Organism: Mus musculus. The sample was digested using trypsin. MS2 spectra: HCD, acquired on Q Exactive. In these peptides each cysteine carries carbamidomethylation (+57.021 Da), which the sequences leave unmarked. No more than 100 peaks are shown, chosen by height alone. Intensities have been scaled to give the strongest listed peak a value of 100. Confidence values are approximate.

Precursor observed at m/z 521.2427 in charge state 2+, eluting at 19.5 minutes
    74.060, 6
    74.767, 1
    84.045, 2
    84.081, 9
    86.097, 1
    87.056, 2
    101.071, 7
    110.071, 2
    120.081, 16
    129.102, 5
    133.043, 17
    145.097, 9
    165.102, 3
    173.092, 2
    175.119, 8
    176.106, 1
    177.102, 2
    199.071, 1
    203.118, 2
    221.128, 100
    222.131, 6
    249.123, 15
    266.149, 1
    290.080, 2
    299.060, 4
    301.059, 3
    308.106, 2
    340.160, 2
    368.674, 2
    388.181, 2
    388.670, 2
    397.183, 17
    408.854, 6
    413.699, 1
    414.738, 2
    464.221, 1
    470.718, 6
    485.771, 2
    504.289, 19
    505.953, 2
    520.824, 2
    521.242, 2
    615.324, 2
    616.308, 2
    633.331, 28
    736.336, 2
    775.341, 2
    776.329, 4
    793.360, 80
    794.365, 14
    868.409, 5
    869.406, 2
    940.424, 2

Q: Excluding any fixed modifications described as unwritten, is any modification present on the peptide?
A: Modified: yes (a diglycine remnant of ubiquitin on K6).

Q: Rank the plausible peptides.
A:
- TFCESK(gg)R [very high]

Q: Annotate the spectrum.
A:
  74.06 a1
  84.05 Imm-E-18
  120.08 Imm-F
  133.04 Imm-C(cam)
  175.12 y1
  221.13 a2
  222.13 a2 13C
  249.12 b2
  290.08 internal CE
  308.11 internal FC
  388.18 y5-18^2+
  388.67 y5-17^2+
  397.18 y5^2+
  470.72 y6^2+
  504.29 y3
  521.24 precursor^2+
  615.32 y4-18
  616.31 y4-17
  633.33 y4
  776.33 y5-17
  793.36 y5
  794.37 y5 13C
  940.42 y6